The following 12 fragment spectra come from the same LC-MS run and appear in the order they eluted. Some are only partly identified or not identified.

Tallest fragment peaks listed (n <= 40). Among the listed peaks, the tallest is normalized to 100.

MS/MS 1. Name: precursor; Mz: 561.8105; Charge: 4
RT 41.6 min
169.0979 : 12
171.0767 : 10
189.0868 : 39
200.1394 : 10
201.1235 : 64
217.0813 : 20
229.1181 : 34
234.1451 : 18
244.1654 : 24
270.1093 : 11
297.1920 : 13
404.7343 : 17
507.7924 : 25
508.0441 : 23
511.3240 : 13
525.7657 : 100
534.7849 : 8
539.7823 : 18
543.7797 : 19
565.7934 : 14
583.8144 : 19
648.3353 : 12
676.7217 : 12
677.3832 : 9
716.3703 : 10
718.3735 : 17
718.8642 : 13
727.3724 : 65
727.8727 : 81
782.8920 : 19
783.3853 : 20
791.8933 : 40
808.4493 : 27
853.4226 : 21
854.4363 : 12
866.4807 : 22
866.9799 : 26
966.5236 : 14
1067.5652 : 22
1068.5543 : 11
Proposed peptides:
  SEPAKPAVAKEEAKPAEPVAPK: weak
Measured neutral mass: 2243.213 Da
Interpreted peaks:
- y2, 244.1654
- y5, 511.3240
- y8, 808.4493
- y8++, 404.7343
- y17++, 866.4807
- y20+++, 676.7217
- y20++++, 507.7924
- b2, 217.0813
- y3-H2O, 297.1920
- a2, 189.0868
- y20++++ iso1, 508.0441
- y17++ iso1, 866.9799

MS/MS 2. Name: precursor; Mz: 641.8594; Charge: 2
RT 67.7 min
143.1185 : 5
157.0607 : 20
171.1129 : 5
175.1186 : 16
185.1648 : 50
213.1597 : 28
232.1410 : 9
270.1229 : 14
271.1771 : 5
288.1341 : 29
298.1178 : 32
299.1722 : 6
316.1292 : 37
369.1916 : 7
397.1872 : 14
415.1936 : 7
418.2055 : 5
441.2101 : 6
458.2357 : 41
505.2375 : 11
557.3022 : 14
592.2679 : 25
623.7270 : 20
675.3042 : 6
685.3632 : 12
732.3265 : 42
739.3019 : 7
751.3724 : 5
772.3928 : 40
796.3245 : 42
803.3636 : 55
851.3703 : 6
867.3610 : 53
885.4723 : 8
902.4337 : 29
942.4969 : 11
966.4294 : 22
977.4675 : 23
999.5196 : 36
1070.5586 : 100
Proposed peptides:
  IVAGGLSQVPEGR: very strong
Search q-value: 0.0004
Measured neutral mass: 1281.704 Da
Interpreted peaks:
- y1, 175.1186
- y2, 232.1410
- y4, 458.2357
- y5, 557.3022
- y6, 685.3632
- y7, 772.3928
- y8, 885.4723
- y9, 942.4969
- y10, 999.5196
- y11, 1070.5586
- b2, 213.1597
- y4-NH3, 441.2101
- a2, 185.1648
- internal VA-CO, 143.1185
- internal VA, 171.1129
- internal AGGL, 299.1722

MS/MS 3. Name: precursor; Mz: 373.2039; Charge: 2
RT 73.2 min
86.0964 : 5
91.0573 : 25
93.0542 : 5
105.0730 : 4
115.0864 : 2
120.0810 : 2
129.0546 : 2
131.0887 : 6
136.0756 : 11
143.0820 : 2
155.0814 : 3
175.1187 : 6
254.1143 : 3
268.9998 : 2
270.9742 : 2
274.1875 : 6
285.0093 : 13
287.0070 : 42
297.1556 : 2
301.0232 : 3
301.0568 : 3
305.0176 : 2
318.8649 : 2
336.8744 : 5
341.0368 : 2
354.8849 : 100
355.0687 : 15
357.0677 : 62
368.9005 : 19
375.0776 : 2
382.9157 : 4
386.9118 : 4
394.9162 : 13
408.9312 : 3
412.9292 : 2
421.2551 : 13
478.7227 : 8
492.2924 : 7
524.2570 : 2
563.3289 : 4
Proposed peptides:
  (-17.03)-QAAAFVR: strong
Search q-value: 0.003
Measured neutral mass: 744.393 Da
Interpreted peaks:
- y1, 175.1187
- y2, 274.1875
- y3, 421.2551
- y4, 492.2924
- y5, 563.3289
- b3, 254.1143
- a2, 155.0814
- immonium F, 120.0810

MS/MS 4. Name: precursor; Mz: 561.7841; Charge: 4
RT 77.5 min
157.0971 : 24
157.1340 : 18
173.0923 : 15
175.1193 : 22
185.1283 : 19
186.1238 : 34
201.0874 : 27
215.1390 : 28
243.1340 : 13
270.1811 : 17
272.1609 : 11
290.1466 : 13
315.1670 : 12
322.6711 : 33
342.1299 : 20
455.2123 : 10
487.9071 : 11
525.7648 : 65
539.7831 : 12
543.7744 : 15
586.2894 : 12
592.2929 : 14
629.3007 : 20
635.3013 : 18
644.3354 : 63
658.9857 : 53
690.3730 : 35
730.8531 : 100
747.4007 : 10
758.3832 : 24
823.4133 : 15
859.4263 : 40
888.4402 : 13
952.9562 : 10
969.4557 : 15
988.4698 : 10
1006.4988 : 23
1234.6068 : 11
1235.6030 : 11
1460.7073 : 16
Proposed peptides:
  GVIAEEGKPEDLFTNPKEDR: very strong
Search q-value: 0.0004
Measured neutral mass: 2243.107 Da
Interpreted peaks:
- y1, 175.1193
- y2, 290.1466
- y5, 644.3354
- y5++, 322.6711
- y6, 758.3832
- y7, 859.4263
- y8, 1006.4988
- y10, 1234.6068
- y12, 1460.7073
- y12++, 730.8531
- y14++, 823.4133
- y15+++, 592.2929
- y16+++, 635.3013
- y17+++, 658.9857
- b2, 157.0971
- b3, 270.1811
- internal IA-CO, 157.1340
- internal AE-CO, 173.0923
- internal IA, 185.1283
- internal GK, 186.1238
- internal AE, 201.0874
- internal EGK, 315.1670
- internal PED, 342.1299
- internal PEDL, 455.2123
- y10 iso1, 1235.6030

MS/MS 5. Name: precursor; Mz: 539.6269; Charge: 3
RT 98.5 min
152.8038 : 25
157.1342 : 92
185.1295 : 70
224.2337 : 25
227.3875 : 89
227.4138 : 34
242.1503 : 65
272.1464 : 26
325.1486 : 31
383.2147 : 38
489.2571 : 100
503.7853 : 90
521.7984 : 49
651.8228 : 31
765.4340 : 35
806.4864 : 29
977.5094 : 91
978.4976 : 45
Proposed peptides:
  ALLQVDPDFRDSLK: weak
Measured neutral mass: 1615.859 Da
Interpreted peaks:
- y6, 765.4340
- y6++, 383.2147
- y8, 977.5094
- y8++, 489.2571
- b2, 185.1295
- y11-NH3++, 651.8228
- a2, 157.1342
- internal LQ, 242.1503

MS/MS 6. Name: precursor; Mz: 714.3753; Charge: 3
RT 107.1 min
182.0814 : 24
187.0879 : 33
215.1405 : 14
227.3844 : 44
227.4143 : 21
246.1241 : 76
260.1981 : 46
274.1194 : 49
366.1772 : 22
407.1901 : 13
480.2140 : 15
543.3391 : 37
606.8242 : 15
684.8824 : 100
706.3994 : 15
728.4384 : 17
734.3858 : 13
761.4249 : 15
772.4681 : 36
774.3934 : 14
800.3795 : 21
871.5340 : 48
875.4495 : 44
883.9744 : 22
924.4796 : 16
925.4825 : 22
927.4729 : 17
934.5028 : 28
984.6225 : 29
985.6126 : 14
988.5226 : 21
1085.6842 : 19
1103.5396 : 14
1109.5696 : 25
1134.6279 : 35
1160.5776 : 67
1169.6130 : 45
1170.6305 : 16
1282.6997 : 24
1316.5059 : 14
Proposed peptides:
  SWTFDNKKPIYLQIMEK: strong
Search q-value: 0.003
Measured neutral mass: 2140.104 Da
Interpreted peaks:
- y3, 407.1901
- y6, 761.4249
- y7, 924.4796
- y9, 1134.6279
- y14++, 883.9744
- y15++, 934.5028
- b2, 274.1194
- y14-NH3++, 875.4495
- y15-H2O++, 925.4825
- a2, 246.1241
- internal PIYLQI, 728.4384

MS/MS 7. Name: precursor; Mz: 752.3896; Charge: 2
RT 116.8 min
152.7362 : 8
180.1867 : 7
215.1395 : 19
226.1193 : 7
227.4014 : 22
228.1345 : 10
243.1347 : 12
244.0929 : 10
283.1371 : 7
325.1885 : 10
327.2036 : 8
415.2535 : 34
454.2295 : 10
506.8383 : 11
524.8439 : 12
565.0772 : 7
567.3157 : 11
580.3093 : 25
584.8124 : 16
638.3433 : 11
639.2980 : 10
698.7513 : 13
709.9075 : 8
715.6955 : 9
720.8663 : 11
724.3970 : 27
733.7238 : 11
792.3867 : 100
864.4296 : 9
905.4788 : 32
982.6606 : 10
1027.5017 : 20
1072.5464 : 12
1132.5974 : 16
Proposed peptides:
  ELENLLPDYLER: strong
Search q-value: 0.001
Measured neutral mass: 1502.765 Da
Interpreted peaks:
- y4, 580.3093
- y6, 792.3867
- y7, 905.4788
- y9, 1132.5974
- b2, 243.1347
- a2, 215.1395

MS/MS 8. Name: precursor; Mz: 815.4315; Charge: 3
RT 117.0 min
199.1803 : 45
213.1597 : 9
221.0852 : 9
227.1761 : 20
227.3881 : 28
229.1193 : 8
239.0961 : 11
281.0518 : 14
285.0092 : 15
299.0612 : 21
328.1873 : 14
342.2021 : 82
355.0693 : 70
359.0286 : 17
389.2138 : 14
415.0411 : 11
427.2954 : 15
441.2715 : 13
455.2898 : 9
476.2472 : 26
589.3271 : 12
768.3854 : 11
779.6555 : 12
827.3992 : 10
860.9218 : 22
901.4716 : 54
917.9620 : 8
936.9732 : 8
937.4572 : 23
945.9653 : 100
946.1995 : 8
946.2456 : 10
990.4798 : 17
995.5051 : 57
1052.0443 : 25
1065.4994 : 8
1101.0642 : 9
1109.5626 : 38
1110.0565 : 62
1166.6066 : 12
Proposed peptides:
  LLDLVGLADRAENYPSQLSGGQK: strong
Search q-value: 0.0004
Measured neutral mass: 2443.273 Da
Interpreted peaks:
- y4, 389.2138
- y5, 476.2472
- y6, 589.3271
- y9, 901.4716
- y16++, 860.9218
- y18++, 945.9653
- y19++, 995.5051
- y20++, 1052.0443
- y21++, 1109.5626
- b2, 227.1761
- b3, 342.2021
- b4, 455.2898
- y18-H2O++, 936.9732
- y18-NH3++, 937.4572
- y21-NH3++, 1101.0642
- a2, 199.1803
- internal LV, 213.1597
- internal LD, 229.1193
- internal DLV, 328.1873
- internal LDLV, 441.2715
- y21++ iso1, 1110.0565

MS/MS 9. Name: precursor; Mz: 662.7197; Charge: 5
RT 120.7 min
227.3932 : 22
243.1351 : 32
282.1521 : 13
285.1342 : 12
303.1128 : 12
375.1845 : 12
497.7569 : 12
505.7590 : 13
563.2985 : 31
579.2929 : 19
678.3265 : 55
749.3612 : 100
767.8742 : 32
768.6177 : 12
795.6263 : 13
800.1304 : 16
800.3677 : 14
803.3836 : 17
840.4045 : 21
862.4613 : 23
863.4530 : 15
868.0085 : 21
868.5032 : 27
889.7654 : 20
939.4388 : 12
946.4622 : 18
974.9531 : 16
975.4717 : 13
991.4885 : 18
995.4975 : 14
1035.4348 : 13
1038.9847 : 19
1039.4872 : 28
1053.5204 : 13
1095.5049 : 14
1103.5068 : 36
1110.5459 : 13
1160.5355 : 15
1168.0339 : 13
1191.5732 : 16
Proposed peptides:
  IEGNMVFHYLDVFGRPEDAQEIADMKER: strong
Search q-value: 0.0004
Measured neutral mass: 3308.562 Da
Interpreted peaks:
- y4, 563.2985
- y4++, 282.1521
- y5, 678.3265
- y6, 749.3612
- y6++, 375.1845
- y8, 991.4885
- y16++, 946.4622
- y20++, 1191.5732
- y21+++, 840.4045
- b2, 243.1351
- b14-NH3++, 803.3836
- internal FH, 285.1342
- internal GNM, 303.1128

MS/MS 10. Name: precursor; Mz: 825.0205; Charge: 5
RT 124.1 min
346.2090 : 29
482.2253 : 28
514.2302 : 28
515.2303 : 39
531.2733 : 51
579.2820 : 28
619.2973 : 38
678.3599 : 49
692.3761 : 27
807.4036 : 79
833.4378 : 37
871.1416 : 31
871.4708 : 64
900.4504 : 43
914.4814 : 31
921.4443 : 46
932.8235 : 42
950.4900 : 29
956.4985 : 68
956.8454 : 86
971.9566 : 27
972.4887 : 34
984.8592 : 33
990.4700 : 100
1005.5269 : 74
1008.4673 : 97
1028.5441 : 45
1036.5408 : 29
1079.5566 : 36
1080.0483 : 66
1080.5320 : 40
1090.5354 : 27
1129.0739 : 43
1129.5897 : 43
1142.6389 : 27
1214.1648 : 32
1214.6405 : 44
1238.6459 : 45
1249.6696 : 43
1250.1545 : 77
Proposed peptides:
  AVVHGDVEGGSVM(+15.99)AGQIAGLVSKEETAEEILKDLYYGAAK: strong
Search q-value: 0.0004
Measured neutral mass: 4120.066 Da
Interpreted peaks:
- y4, 346.2090
- y8, 900.4504
- y9, 1028.5441
- y12++, 692.3761
- y19++, 1079.5566
- y20++, 1129.0739
- y23++, 1249.6696
- y23+++, 833.4378
- y24+++, 871.1416
- y26+++, 932.8235
- y27+++, 956.4985
- y28+++, 1005.5269
- b6, 579.2820
- b7, 678.3599
- b8, 807.4036
- b10, 921.4443
- b11, 1008.4673
- b11-H2O, 990.4700
- y24+++ iso1, 871.4708

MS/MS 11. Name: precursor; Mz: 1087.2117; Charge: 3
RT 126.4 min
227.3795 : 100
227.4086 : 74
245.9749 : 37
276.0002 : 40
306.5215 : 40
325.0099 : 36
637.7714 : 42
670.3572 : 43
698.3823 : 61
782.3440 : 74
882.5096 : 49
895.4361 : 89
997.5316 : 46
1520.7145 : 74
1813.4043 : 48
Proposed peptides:
  RAEDILALDVQDLTSVTDYFVITSSMNSR: strong
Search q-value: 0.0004
Measured neutral mass: 3258.613 Da
Interpreted peaks:
- y7, 782.3440
- y8, 895.4361
- y13, 1520.7145
- b6, 698.3823
- b8, 882.5096
- b9, 997.5316
- b12++, 670.3572

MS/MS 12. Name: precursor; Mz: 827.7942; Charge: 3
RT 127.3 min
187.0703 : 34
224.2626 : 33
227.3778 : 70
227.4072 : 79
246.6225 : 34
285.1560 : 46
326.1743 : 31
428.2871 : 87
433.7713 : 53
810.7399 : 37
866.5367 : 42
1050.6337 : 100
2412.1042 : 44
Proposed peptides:
  GVQLMLDAVIDYLPSPLDIPAIK: weak
Measured neutral mass: 2480.361 Da
Interpreted peaks:
- y4, 428.2871
- y8, 866.5367
- y8++, 433.7713
- b3, 285.1560
- internal DA, 187.0703
- internal PLD, 326.1743

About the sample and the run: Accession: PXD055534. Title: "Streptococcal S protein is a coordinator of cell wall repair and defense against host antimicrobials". The specimen is from Streptococcus pneumoniae D39. Recorded for this sample: strain: D39; material: cell lysate; medium: C+Y medium; time: exponential phase (OD600 0.2); extract: GFP-Trap pull-down. Peptides were produced with trypsin as the protease. Note that the instrument was Orbitrap Exploris 480.